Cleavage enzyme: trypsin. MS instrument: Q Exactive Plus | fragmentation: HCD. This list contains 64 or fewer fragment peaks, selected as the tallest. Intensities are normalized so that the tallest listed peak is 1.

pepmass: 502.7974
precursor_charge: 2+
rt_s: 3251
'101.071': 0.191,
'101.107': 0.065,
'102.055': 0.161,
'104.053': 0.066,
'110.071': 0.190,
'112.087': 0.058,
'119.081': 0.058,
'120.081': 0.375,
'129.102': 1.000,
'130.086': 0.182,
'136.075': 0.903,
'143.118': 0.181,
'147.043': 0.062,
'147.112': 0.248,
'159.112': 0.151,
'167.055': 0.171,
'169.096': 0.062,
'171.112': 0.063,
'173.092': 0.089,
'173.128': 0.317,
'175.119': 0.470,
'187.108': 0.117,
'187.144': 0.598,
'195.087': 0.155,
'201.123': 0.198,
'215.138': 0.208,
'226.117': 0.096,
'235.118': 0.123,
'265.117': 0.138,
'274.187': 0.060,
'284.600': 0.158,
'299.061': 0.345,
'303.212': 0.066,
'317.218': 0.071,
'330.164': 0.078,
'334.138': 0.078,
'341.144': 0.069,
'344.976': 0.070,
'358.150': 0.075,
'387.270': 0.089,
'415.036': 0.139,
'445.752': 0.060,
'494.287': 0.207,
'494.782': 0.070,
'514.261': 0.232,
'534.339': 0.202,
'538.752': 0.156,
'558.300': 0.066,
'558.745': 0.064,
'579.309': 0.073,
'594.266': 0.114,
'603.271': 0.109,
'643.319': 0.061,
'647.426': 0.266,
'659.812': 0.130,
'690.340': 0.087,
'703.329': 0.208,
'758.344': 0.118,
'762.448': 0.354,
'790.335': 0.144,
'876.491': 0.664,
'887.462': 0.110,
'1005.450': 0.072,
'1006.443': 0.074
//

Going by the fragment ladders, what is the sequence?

At charge 2+, a precursor m/z of 502.7974 gives a neutral mass of 1003.580 Da.

The y series is read from the C-terminus and starts from water plus a proton (19.018):
y1 175.119: +156.101 = R
y2 274.187: +99.068 = V
y3 387.270: +113.083 = L/I
y4 534.339: +147.069 = F
y5 647.426: +113.087 = L/I
y6 762.448: +115.022 = D
y7 876.491: +114.043 = N
MH+ - last y ion: 128.10 = K

The sequence assigned to this spectrum is KNDLFLVR, and its computed mass is 1003.581 Da. The mass differences alone cannot distinguish L from I.

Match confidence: 99%
Assignments: 876.49: y7 | 175.12: y1 | 120.08: imm F | 762.45: y6 | 647.43: y5 | 494.29: precursor-NH3(2+) | 534.34: y4 | 226.12: b2-NH3 | 387.27: y3 | 341.14: b3-NH3 | 101.11: a1 | 274.19: y2 | 112.09: imm R-NH3